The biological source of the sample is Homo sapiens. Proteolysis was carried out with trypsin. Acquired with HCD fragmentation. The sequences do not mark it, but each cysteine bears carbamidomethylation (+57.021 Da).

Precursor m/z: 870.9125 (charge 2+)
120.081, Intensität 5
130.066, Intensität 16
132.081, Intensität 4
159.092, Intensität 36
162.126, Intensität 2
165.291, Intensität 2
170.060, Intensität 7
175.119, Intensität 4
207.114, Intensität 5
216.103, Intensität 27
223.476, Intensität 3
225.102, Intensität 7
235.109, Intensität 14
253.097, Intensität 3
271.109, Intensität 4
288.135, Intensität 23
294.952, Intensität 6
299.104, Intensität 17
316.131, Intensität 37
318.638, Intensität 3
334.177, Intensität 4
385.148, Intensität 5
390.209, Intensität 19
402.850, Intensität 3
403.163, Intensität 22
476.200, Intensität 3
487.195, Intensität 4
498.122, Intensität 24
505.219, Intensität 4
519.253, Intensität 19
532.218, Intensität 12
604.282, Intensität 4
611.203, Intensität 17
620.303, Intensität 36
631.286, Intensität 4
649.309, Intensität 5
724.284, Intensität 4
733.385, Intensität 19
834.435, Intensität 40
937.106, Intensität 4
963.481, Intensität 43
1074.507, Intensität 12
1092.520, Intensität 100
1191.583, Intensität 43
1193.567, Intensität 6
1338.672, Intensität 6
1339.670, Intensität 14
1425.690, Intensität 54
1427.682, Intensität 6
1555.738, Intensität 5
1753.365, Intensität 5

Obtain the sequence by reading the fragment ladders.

The neutral mass is 1739.810 Da for the 2+ precursor at m/z 870.9125.

The y series is read from the C-terminus and starts from water plus a proton (19.018):
y1 175.119: +156.101 = R
y3 390.209: +215.090 = a gap that may be N + T, or Q + S (this step gives no order)
y4 519.253: +129.044 = E
y5 620.303: +101.050 = T
y6 733.385: +113.082 = L/I
y7 834.435: +101.050 = T
y8 963.481: +129.046 = E
y9 1092.520: +129.039 = E
y10 1191.583: +99.063 = V
y12 1425.690: +234.107 = a gap that may be A + Y, or F + S, or H + P (this step gives no order)
Final y -> MH+: 315.13 = a gap that may be E + W (this step gives no order)

b series, read from the N-terminus, starting from a proton (1.007):
b2 316.131: +315.124 = a gap that may be E + W (this step gives no order)
b3 403.163: +87.032 = S

Given the precursor mass, the b ion at 403.163 and the y ion at 1191.583 break bonds that are 147.08 apart: F

Sequence with mass gaps: [315.124]SFVEETLTE[215.090]R. I and L are not distinguished.

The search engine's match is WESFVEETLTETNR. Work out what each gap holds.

- WE: calculated 315.122, observed 315.124
- TN: calculated 215.091, observed 215.090
Calculated mass 1739.800 Da; observed 1739.810 Da.

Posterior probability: 0.99
Assigned peaks:
mz,ion
120.081,imm. F
159.092,imm. W
175.119,y1+
207.114,internal SF-CO
235.109,internal SF
288.135,a2+
316.131,b2+
334.177,internal SFV
385.148,b3-H2O+
390.209,y3+
403.163,b3+
519.253,y4+
532.218,b4-H2O+
620.303,y5+
631.286,b5-H2O+
733.385,y6+
834.435,y7+
963.481,y8+
1074.507,y9-H2O+
1092.520,y9+
1191.583,y10+
1338.672,y11+
1425.690,y12+